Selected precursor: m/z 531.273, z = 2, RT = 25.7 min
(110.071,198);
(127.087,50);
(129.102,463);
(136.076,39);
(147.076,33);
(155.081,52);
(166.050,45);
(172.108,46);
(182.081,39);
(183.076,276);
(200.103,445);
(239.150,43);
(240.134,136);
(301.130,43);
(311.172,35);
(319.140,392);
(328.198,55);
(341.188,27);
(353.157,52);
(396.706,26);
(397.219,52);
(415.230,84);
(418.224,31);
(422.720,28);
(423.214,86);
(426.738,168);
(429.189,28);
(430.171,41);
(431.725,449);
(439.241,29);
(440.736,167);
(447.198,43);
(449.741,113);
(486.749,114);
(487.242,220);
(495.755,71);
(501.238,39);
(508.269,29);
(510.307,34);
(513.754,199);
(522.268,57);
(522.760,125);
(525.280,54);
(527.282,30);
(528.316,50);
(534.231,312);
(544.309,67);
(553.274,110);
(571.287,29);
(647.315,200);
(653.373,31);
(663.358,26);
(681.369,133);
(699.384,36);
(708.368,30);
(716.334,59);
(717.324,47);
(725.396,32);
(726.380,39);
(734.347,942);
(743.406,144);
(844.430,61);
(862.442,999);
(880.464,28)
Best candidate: AQKSISQHY
Confidence in the match: high
Modified residues: none
Chemical formula: C46H72N14O15
Backbone bonds with an ion: 8 of 8
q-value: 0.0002
Protein match: RNA polymerase II-associated factor 1 homolog (PAF1, Q8N7H5)
Residues: 186-194
Protein's organism: Homo sapiens
Observed mass: 1060.531 Da
Fragment matches: 862.442 [y7] | 734.347 [y6] | 431.725 [y7^2] | 200.103 [b2] | 319.140 [y2] | 534.231 [y4] | 183.076 [b2-17] | 487.242 [y8-17^2] | 647.315 [y5] | 110.071 [immonium H] | 440.736 [b8^2] | 743.406 [b7] | 522.760 [p-17^2] | 486.749 [y8-18^2] | 423.214 [y7-17^2] | 415.230 [b4] | 495.755 [y8^2] | 844.430 [y7-18] | 716.334 [y6-18] | 522.268 [p-18^2] | 328.198 [b3] | 397.219 [b4-18] | 353.157 [int. SQH] | 528.316 [b5] | 717.324 [y6-17] | 172.108 [a2] | 301.130 [y2-18] | 447.198 [y3] | 430.171 [y3-17] | 726.380 [b7-17] | 136.076 [immonium Y] | 182.081 [y1] | 311.172 [b3-17] | 510.307 [b5-18] | 725.396 [b7-18] | 422.720 [y7-18^2] | 880.464 [b8] | 429.189 [y3-18]

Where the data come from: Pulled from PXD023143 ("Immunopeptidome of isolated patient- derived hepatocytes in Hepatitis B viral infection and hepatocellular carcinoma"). The sample derives from Homo sapiens. Sample details: extract: HLA-I bound peptides (immunoprecipitation). Sample preparation did not include digestion with a protease. Run on Orbitrap Fusion Lumos, fragmented with HCD.